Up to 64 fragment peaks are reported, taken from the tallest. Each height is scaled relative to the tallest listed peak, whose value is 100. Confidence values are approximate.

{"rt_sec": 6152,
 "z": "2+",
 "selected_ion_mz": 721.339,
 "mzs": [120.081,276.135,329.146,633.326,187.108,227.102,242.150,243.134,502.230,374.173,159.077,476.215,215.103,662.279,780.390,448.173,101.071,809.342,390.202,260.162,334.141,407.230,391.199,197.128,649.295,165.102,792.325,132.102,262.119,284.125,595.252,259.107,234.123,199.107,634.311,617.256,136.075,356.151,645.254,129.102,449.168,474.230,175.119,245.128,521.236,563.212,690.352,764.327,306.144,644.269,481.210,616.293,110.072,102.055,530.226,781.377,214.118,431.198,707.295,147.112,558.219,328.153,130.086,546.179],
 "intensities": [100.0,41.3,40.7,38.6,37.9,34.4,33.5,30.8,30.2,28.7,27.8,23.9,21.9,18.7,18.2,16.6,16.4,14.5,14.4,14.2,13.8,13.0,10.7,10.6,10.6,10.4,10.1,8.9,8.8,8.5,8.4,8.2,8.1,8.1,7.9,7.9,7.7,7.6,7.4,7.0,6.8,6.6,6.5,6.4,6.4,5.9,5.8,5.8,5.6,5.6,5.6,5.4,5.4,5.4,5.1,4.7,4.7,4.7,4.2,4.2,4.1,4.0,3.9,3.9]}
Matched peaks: y1 +L at 132.102; y2 +Q at 260.162; y3 +F at 407.230; y5 +PE at 633.326; y6 +F at 780.390; b2 +DV at 215.103; b3 +N at 329.146; b4 +F at 476.215; b5 +E[+57.0215] at 662.279; b6 +F at 809.342; y2-H2O at 242.150; y2-NH3 at 243.134; y3-NH3 at 390.202; y5-NH3 at 616.293; b5-H2O at 644.269; b5-NH3 at 645.254; b6-NH3 at 792.325; a2 at 187.108; internal PE-CO at 199.107; internal VN at 214.118; internal PE at 227.102; internal NF-CO at 234.123; internal FP at 245.128; internal NF at 262.119; internal FQ at 276.135; internal FE[+57.0215]-CO at 306.144; internal FE[+57.0215] at 334.141; internal FPE at 374.173; internal FE[+57.0215]F at 481.210; internal PEFQ at 502.230; internal NFE[+57.0215]F at 595.252; imm. Q at 101.071; imm. E at 102.055; imm. F at 120.081
Hits:
1. DVNFE[+57.0215]FPEFQL [0.90]
Mods: carbamidomethylation on E5; Chemical formula: C68H92N14O21; Calculated mass: 1440.6561 Da; Explained intensity: 75%; Backbone bonds with an ion: 8 of 10; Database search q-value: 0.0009; Source protein: Small ribosomal subunit protein eS7 (RPS7, P62081); Observed mass: 1440.663 Da; Residues whose order the peaks leave open: D1-V2, P7-E8

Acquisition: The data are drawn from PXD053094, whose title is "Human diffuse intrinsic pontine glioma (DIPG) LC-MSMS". Taxonomy: Homo sapiens. Conditions of this sample: material: anti-Flag immunoprecipitate from whole-cell lysate; extract: Flag affinity pull-down, SDS-PAGE gel bands. Peptides were produced with trypsin as the protease. Instrument: Q Exactive HF, HCD.